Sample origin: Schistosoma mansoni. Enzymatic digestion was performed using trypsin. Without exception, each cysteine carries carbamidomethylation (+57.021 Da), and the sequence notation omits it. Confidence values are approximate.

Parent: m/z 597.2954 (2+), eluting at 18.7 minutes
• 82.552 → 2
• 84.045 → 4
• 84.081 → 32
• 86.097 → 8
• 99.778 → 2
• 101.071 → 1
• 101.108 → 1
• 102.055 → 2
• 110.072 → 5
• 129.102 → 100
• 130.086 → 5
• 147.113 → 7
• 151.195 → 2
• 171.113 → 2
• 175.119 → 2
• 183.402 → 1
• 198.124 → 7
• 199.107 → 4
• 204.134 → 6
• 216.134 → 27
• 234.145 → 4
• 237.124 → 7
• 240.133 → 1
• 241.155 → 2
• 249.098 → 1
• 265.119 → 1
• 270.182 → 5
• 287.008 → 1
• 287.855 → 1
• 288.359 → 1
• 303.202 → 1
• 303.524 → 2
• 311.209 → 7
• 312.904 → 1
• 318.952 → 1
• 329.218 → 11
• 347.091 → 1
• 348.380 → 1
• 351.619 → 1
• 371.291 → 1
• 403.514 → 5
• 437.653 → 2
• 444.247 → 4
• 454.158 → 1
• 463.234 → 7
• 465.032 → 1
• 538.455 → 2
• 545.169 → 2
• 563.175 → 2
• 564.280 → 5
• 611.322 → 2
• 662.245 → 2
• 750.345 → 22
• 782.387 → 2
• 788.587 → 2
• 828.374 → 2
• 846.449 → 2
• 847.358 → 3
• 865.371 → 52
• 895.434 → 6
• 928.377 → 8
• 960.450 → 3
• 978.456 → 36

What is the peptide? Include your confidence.
SKIN[+0.9840]GETCVGK, very strong

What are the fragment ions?
y1-H2O at 129.102 | y8 at 865.371 | y9 at 978.456 | K-NH3 immonium at 84.081 | b2 at 216.134 | y7 at 750.345 | b3 at 329.218 | L/I immonium at 86.097 | b2-H2O at 198.124 | b3-H2O at 311.209 | y4 at 463.234 | y1 at 147.113 | y2 at 204.134 | y1-NH3 at 130.086 | y5 at 564.280 | b2-NH3 at 199.107 | E-H2O immonium at 84.045 | b4 at 444.247 | y8-H2O at 847.358 | y9-H2O at 960.450 | E immonium at 102.055 | y3 at 303.202 | K immonium at 101.108

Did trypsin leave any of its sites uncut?
1, on the C-terminal side of K2.

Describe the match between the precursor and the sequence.
Taking 597.2952 as the calculated m/z, the error equals +0.4 ppm.